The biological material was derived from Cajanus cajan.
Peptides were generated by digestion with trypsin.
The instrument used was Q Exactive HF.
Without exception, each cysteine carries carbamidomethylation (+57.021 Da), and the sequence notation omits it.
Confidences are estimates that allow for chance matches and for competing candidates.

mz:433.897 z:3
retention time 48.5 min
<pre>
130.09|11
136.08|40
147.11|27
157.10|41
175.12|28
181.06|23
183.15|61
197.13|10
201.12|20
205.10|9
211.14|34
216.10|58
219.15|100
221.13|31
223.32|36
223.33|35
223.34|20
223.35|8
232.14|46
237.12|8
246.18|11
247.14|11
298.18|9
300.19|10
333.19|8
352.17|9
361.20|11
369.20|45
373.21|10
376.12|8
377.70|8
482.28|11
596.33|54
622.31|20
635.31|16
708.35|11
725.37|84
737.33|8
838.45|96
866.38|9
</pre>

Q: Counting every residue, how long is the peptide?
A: Its length is 11 residues.

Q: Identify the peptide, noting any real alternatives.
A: FVSQLENLHGR
Estimated confidence: secure

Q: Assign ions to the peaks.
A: 175.12 y1+ +R, 232.14 y2+ +G, 369.20 y3+ +H, 482.28 y4+ +L, 596.33 y5+ +N, 725.37 y6+ +E, 838.45 y7+ +L, 247.14 b2+ +FV, 352.17 y3-NH3+, 708.35 y6-NH3+, 219.15 a2+, 216.10 internal SQ

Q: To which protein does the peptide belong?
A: diaminopimelate epimerase (KK1_010037, A0A151TUP8), residues 158 to 168.

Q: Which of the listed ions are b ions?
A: b2.

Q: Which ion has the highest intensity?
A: The peak at m/z 219.15 belongs to a2+, i.e. the first 2 residues (FV), charge 1+, minus CO.

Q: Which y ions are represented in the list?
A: y1, y2, y3, y4, y5, y6 and y7.